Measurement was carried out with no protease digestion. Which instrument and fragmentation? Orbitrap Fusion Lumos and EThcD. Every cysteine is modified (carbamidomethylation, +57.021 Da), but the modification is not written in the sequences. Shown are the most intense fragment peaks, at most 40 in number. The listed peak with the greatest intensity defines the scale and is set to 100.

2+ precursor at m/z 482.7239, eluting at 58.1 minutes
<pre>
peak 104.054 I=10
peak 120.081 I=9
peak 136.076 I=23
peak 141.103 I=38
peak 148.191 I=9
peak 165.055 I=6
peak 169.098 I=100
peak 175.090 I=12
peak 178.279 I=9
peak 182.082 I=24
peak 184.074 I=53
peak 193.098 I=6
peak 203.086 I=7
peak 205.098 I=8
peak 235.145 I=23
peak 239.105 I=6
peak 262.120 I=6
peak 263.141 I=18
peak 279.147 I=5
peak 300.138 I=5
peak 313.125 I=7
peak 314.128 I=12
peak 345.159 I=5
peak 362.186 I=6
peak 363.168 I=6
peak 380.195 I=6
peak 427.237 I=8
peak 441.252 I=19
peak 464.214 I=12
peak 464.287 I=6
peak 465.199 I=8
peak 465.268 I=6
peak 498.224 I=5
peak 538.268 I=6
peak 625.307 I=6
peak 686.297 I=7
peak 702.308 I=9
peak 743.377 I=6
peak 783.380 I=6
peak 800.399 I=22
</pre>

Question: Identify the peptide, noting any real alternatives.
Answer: YVFGGTTGY
Confidence: almost certain
Competing matches: none

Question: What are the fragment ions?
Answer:
mz,ion
120.08,immonium F
136.08,immonium Y
182.08,y1
235.15,a2
239.11,y2
262.12,int FGG
263.14,b2
363.17,int FGGT
427.24,c3
498.22,y5
625.31,b6
686.30,z7
702.31,y7
743.38,c7
783.38,b8
800.40,c8

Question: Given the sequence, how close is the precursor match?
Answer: m/z (calc) = 482.7242; error = -0.6 ppm.

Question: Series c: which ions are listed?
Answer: c3, c7 and c8.

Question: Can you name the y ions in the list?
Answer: y1, y2, y5 and y7.

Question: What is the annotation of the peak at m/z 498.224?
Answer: mz=498.224; ion=y5; description=the last 5 residues (GTTGY), charge 1+